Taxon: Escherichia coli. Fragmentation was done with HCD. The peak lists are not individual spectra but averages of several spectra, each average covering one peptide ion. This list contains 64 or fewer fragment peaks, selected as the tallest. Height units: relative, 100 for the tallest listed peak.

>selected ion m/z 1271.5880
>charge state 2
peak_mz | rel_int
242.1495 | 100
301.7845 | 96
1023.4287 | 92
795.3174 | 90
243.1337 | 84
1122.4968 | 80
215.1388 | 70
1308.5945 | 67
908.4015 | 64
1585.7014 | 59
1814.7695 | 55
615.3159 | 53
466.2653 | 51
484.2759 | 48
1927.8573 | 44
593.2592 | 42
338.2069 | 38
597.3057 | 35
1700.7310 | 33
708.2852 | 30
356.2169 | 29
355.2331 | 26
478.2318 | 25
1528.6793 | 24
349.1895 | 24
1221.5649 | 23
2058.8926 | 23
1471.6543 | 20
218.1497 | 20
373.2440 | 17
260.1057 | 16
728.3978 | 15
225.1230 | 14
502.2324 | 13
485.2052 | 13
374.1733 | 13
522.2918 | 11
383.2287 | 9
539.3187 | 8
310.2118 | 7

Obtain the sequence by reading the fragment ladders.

The precursor appears at m/z 1271.5880 with charge 2+; its neutral mass is 2541.161 Da.

The y series is read from the C-terminus and starts from water plus a proton (19.018):
y2 218.1497: +199.1319 = possibly A + K
y3 349.1895: +131.0398 = M
y4 478.2318: +129.0423 = E
y5 593.2592: +115.0274 = D
y6 708.2852: +115.0260 = D
y7 795.3174: +87.0322 = S
y8 908.4015: +113.0841 = L/I
y9 1023.4287: +115.0272 = D
y10 1122.4968: +99.0681 = V
y11 1221.5649: +99.0681 = V
y12 1308.5945: +87.0296 = S
y13 1471.6543: +163.0598 = Y
y14 1528.6793: +57.0250 = G
y15 1585.7014: +57.0221 = G
y16 1700.7310: +115.0296 = D
y17 1814.7695: +114.0385 = N
y18 1927.8573: +113.0878 = L/I
y19 2058.8926: +131.0353 = M
Going from the last y ion to the whole peptide (MH+): 483.28 = an unresolved gap

Starting from a proton (1.007), the b series reads from the N-terminus:
b2 243.1337: +242.1264 = possibly E + L/I, or K + N
b3 356.2169: +113.0832 = L/I
b4 484.2759: +128.0590 = Q
b5 615.3159: +131.0400 = M
b6 728.3978: +113.0819 = L/I

Reading, N- to C-terminus: [gap 242.1264]LQMLNDGGYSVVDLSDDEM[gap 199.1319] (unresolved stretches are given as masses). I and L are not distinguished.

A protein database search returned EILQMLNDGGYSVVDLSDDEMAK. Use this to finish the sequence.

EI weighs 242.127, for the gap of 242.1264.
AK weighs 199.132, for the gap of 199.1319.
Calculated mass 2541.161 Da; observed 2541.161 Da.

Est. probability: 99%
Peaks accounted for: 215.14 a2; 218.15 y2; 225.12 b2-H2O; 242.15 internal LQ; 243.13 b2; 260.11 internal QM; 338.21 b3-H2O; 349.19 y3; 355.23 internal ILQ; 356.22 b3; 466.27 b4-H2O; 478.23 y4; 484.28 b4; 593.26 y5; 597.31 b5-H2O; 615.32 b5; 708.29 y6; 728.40 b6; 795.32 y7; 908.40 y8; 1023.43 y9; 1122.50 y10; 1221.56 y11; 1308.59 y12; 1471.65 y13; 1528.68 y14; 1585.70 y15; 1700.73 y16; 1814.77 y17; 1927.86 y18; 2058.89 y19